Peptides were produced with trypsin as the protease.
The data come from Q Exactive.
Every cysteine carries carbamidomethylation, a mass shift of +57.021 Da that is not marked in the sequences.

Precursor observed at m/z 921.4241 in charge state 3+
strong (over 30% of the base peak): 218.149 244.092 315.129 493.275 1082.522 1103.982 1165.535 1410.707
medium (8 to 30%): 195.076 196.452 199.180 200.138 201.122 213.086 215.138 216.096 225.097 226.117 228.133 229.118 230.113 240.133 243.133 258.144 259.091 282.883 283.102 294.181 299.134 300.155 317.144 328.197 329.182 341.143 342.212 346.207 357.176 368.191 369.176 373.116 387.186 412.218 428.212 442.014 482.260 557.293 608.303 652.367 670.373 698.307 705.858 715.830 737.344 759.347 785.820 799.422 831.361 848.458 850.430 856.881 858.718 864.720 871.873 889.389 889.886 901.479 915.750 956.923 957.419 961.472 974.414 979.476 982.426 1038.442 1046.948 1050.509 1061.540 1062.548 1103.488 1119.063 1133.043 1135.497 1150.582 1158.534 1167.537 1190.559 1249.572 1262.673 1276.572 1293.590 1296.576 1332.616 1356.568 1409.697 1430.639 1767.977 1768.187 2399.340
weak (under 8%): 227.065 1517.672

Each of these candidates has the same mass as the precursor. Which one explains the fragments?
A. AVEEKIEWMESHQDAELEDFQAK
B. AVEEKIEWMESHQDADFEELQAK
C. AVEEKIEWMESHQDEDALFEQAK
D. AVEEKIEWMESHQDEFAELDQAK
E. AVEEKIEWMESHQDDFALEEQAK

A.

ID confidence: high
Explained peaks: 218.149 = y2 | 346.207 = y3 | 493.275 = y4 | 608.303 = y5 | 737.344 = y6 | 369.176 = y6++ | 850.430 = y7 | 979.476 = y8 | 1050.509 = y9 | 1165.535 = y10 | 1293.590 = y11 | 1430.639 = y12 | 715.830 = y12++ | 1517.672 = y13 | 759.347 = y13++ | 889.389 = y15++ | 982.426 = y16++ | 1046.948 = y17++ | 1103.488 = y18++ | 1167.537 = y19++ | 1296.576 = y21++ | 864.720 = y21+++ | 300.155 = b3 | 557.293 = b5 | 670.373 = b6 | 799.422 = b7 | 1332.616 = b11 | 856.881 = b14++ | 956.923 = b16++ | 1135.497 = b19++ | 200.138 = y2-H2O | 201.122 = y2-NH3 | 328.197 = y3-H2O | 329.182 = y3-NH3 | 1276.572 = y11-NH3 | 1038.442 = y17-NH3++ | 1158.534 = y19-H2O++ | 652.367 = b6-H2O | 915.750 = p-NH3+++ | 315.129 = internal-QDA | 387.186 = internal-EEK | 889.886 = y15++ isotope | 957.419 = b16++ isotope | 1103.982 = y18++ isotope